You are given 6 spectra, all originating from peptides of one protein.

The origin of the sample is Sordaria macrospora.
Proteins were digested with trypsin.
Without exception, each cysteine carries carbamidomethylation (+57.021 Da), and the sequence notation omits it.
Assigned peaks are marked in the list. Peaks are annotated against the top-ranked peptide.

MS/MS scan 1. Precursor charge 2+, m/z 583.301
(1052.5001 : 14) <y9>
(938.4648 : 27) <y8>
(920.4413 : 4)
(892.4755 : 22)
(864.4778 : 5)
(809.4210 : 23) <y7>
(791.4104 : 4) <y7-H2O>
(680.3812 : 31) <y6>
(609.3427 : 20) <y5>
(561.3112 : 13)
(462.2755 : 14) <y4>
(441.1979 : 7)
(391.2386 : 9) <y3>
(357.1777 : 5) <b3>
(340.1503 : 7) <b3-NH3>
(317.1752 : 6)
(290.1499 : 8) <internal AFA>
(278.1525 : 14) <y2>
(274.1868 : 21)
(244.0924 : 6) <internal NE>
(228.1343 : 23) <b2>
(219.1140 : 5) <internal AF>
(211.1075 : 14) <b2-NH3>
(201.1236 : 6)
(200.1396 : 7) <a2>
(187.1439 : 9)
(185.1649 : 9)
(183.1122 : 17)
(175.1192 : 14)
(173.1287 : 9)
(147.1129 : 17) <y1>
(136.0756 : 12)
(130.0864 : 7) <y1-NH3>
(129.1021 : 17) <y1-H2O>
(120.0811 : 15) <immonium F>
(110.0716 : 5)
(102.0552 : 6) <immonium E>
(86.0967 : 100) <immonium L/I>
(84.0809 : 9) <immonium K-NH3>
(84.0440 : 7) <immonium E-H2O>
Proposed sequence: LNEEAFALMK
Certainty: 99%

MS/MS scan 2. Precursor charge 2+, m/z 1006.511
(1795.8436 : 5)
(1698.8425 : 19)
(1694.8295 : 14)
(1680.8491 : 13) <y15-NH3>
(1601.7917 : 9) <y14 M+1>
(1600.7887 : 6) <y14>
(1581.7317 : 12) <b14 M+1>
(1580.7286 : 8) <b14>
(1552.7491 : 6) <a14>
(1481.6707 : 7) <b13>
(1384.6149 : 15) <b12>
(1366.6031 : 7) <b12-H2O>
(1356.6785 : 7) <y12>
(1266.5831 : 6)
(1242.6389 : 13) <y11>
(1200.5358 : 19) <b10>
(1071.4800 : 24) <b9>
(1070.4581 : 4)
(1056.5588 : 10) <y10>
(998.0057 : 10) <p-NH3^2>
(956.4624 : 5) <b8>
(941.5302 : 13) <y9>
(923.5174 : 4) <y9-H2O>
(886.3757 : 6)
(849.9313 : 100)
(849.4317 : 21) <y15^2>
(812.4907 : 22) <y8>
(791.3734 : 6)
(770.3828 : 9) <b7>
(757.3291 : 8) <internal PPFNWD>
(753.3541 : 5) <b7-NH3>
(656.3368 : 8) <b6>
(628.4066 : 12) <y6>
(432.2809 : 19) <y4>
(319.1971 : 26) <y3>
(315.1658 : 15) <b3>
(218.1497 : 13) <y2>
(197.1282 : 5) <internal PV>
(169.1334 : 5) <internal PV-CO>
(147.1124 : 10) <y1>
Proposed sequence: KGEPPFNWDEPSPVLTAK
Certainty: 99%

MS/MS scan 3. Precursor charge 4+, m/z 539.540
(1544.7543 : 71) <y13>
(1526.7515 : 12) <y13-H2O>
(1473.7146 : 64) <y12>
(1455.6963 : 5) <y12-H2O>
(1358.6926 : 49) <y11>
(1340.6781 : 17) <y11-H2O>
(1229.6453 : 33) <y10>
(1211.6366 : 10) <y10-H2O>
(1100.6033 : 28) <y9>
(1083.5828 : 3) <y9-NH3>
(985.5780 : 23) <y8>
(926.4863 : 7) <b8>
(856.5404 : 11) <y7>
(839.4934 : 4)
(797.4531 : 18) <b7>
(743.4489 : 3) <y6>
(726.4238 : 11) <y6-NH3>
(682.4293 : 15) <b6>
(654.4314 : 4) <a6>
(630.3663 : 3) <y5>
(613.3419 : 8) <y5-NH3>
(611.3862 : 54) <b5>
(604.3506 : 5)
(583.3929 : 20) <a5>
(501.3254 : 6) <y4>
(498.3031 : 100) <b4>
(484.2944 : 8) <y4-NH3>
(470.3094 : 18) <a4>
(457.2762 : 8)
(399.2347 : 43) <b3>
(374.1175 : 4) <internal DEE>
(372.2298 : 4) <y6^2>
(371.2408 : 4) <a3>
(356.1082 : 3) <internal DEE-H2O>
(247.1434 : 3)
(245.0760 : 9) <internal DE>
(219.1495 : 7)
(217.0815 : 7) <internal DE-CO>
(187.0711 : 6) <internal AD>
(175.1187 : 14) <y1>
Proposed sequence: RIEVIADEEDEIIEAVRR
Certainty: 99%

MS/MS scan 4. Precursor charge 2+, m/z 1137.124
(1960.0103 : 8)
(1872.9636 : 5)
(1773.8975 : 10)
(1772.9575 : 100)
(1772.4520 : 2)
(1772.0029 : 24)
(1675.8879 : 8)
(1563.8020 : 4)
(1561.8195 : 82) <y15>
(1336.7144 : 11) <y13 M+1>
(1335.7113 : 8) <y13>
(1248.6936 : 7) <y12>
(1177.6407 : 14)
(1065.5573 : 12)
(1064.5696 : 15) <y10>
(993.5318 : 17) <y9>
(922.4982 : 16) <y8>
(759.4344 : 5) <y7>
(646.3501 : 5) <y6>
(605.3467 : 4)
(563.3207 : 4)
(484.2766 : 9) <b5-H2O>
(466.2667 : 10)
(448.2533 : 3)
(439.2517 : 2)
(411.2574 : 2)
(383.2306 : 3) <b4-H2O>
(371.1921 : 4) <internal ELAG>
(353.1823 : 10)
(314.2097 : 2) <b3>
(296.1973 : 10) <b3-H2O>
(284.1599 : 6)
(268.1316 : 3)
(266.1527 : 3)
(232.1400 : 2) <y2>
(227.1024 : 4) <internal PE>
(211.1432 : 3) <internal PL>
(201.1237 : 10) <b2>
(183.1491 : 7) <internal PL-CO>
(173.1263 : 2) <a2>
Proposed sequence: VTISTPLPESAIAAYLTELAGR
Certainty: 99%

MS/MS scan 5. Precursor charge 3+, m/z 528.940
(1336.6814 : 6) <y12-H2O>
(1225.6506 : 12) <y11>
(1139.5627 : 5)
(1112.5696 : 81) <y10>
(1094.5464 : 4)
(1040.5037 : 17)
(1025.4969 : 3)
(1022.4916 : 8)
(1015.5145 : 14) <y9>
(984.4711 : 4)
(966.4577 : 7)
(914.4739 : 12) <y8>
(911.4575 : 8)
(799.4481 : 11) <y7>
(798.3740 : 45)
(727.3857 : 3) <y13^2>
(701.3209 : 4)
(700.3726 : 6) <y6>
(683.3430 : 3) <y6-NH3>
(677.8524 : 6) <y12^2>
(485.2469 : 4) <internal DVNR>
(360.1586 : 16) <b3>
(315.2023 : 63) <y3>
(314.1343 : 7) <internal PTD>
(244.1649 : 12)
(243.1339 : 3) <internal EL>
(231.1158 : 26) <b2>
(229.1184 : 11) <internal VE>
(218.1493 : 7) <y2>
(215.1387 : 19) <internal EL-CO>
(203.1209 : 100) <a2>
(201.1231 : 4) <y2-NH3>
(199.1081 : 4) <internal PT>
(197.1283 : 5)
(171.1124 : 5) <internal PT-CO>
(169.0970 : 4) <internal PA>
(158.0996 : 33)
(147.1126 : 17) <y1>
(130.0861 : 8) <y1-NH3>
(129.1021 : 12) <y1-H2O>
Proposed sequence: MVELPTDVNRDPAK
Certainty: 99%

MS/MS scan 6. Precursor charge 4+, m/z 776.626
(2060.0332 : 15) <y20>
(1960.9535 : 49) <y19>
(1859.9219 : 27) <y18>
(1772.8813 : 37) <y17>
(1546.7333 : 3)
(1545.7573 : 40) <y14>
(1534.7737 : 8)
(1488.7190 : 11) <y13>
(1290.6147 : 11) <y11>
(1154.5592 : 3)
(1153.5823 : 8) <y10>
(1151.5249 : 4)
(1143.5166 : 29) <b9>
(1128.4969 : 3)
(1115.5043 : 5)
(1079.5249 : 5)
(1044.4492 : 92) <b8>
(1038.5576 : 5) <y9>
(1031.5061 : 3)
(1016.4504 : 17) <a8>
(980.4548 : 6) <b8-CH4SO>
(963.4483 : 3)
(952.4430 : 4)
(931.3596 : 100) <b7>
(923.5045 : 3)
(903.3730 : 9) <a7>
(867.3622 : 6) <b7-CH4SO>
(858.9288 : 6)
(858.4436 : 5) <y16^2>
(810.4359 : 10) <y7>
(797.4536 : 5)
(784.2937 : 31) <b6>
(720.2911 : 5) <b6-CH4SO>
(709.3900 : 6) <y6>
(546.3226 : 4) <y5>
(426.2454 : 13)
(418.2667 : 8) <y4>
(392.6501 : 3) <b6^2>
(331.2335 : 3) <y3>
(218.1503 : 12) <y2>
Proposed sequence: M[+15.9949]SDRYDFIVTSGGIGPTHDDITYQSIAK
Certainty: 99%

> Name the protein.
MoaB/Mog domain-containing protein (SMACR_09274, A0A8S8ZH58).

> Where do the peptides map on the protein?
RIEVIADEEDEIIEAVRR (14-31), MSDRYDFIVTSGGIGPTHDDITYQSIAK (32-59), LNEEAFALMK (67-76), KGEPPFNWDEPSPVLTAK (83-100), MVELPTDVNRDPAK (103-116), VTISTPLPESAIAAYLTELAGR (172-193).

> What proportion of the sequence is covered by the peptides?
110 out of 279 residues (39%).